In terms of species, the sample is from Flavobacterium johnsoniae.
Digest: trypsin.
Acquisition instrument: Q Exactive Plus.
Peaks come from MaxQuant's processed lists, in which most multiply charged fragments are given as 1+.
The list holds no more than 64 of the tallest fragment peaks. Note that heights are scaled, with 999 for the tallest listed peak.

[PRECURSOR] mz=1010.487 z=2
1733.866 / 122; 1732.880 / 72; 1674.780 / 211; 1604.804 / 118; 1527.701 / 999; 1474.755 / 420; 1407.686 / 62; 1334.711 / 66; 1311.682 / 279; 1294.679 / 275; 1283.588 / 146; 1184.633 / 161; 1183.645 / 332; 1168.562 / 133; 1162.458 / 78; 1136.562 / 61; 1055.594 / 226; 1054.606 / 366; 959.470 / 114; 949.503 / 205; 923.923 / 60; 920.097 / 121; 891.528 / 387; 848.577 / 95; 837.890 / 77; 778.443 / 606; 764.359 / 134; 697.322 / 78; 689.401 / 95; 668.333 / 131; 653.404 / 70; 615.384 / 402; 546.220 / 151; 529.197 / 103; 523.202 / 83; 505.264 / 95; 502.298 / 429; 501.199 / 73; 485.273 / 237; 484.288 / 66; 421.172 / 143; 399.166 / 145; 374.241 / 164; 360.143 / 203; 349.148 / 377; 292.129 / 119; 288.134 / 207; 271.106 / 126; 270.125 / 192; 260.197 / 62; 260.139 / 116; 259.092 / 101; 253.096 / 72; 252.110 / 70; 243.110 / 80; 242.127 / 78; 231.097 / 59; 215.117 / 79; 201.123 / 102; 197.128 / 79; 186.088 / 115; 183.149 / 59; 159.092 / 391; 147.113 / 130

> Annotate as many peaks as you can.
147.113 y1 +K
260.197 y2 +L
374.241 y3 +N
502.298 y4 +Q
615.384 y5 +I
778.443 y6 +Y
891.528 y7 +L
1183.645 y9 +EY
1311.682 y10 +Q
1474.755 y11 +Y
288.134 b2 +WT
546.220 b4 +EE
484.288 y4-H2O
485.273 y4-NH3
1294.679 y10-NH3
270.125 b2-H2O
399.166 b3-H2O
260.139 a2
231.097 internal TE
243.110 internal QN
259.092 internal EE
292.129 internal YQ
421.172 internal EYQ
523.202 internal TEEY
159.092 imm W

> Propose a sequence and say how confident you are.
WTEEYQEYLYIQNLK [high, 99%]